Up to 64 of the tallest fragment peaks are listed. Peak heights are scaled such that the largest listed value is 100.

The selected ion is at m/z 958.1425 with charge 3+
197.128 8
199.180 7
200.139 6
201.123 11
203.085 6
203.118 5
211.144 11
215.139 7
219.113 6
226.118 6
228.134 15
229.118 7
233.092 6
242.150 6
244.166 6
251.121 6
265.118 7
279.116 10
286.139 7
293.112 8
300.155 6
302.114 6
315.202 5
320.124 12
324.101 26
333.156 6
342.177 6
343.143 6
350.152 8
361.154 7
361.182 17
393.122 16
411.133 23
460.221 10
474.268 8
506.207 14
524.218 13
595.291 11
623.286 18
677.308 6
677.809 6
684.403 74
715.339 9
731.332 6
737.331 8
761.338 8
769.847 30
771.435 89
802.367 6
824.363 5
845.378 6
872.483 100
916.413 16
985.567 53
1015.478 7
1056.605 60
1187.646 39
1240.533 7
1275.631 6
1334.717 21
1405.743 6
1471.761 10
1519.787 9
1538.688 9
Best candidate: YC[Carbamidomethyl]SLVNSGSSANLNAFMALTSPLLGER
Conf.: high
Could also be: none
Elemental formula: C123H198N34O41S2
Theoretical neutral mass: 2871.3895 Da
Mass error: +5.6 ppm
Neutral mass: 2871.406 Da
Order not fixed by the main ion series: Y1-C2, G8-N12, P22-L23, G25-R27
Interpreted peaks:
197.128 8 int(LT-18)
199.180 7 ?
200.139 6 int(NL-28)
201.123 11 int(SL)
203.085 6 int(MA)
203.118 5 ?
211.144 11 int(PL)
215.139 7 int(LT)
219.113 6 int(AF)
226.118 6 ?
228.134 15 int(NL)
229.118 7 ?
233.092 6 ?
242.150 6 ?
244.166 6 ?
251.121 6 int(FM-28)
265.118 7 ?
279.116 10 int(FM)
286.139 7 int(TSP)
293.112 8 ?
300.155 6 int(LGE)
302.114 6 ?
315.202 5 ?
320.124 12 ?
324.101 26 b2
333.156 6 int(NAF)
342.177 6 int(NLN)
343.143 6 int(C[Carbamidomethyl]SL-18)
350.152 8 int(AFM)
361.154 7 int(C[Carbamidomethyl]SL)
361.182 17 y3
393.122 16 b3-18
411.133 23 b3
460.221 10 int(C[Carbamidomethyl]SLV)
474.268 8 y4
506.207 14 b4-18
524.218 13 b4
595.291 11 a5
623.286 18 b5
677.308 6 ?
677.809 6 ?
684.403 74 y6
715.339 9 ?
731.332 6 ?
737.331 8 b6
761.338 8 ?
769.847 30 ?
771.435 89 y7
802.367 6 ?
824.363 5 b7
845.378 6 ?
872.483 100 y8
916.413 16 ?
985.567 53 y9
1015.478 7 ?
1056.605 60 y10
1187.646 39 y11
1240.533 7 b12
1275.631 6 ?
1334.717 21 y12
1405.743 6 y13
1471.761 10 ?
1519.787 9 y14
1538.688 9 b15

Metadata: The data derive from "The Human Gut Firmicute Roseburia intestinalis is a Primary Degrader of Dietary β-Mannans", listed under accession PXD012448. The biological source of the sample is Roseburia intestinalis L1-82. Recorded for this sample: strain: L1-82; genome: PRJNA30005; medium: YCFA with 0.5% glucose; time: mid-exponential phase. Enzymatic digestion was performed using trypsin. Peptides were fragmented with HCD and the spectra were recorded on Q Exactive.